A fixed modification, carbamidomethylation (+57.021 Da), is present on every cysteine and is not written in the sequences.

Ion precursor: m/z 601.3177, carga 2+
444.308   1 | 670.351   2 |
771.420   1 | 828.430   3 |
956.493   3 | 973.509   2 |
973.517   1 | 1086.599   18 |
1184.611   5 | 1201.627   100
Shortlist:
1. DIGAGTNEIRR | fairly high, 90%
Formula: C48H84N18O18 | Share of listed intensity explained: 94% | Cleavages seen: 3 of 10 | Termini: one end was not made by the enzyme
Marked peaks: 444.308 y3 +IRR, 973.517 y9, 1086.599 y10 +I, 670.351 y5-17, 771.420 y6-17, 828.430 y7-17, 956.493 y9-17, 1201.627 prec

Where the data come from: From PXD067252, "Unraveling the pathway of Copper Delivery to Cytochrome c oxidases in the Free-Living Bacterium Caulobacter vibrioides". The sample was obtained from Caulobacter vibrioides NA1000. Sample details: strain: NA1000; material: whole cells. The peptides come from proteins digested with trypsin. Analysis was carried out on timsTOF Pro.